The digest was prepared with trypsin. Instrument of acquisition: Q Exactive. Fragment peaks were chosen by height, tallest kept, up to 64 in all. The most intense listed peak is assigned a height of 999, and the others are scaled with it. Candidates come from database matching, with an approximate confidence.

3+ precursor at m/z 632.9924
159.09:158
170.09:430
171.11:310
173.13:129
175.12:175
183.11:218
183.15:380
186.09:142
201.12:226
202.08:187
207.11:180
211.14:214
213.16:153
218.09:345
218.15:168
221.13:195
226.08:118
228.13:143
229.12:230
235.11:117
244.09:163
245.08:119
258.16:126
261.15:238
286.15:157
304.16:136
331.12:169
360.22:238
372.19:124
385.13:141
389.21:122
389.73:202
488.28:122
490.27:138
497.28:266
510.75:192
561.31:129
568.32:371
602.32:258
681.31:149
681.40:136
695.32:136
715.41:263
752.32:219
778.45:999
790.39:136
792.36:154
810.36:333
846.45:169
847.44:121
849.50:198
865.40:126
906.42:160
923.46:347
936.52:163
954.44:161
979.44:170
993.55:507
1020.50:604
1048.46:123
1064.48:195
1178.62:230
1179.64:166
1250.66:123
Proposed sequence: GLFSNEAGQGSAPIAHAAAK
How sure: 99%
Chemical formula: C82H129N25O27 | Calculated mass: 1895.9490 Da | Mass error: +3.4 ppm | Backbone bonds with an ion: 13 of 19 | Neutral mass: 1895.955 Da | Order not fixed by the main ion series: G1-L2, S4-A7, A19-K20
Matched peaks:
171.11: b2
201.12: y2-NH3
218.15: y2
331.12: int(SNE)
360.22: y4
389.73: y8++
490.27: int(PIAHA)
497.28: y5
561.31: y12++
568.32: y6
681.40: y7
778.45: y8
790.39: y17++
936.52: y10
993.55: y11
1048.46: b11
1178.62: y13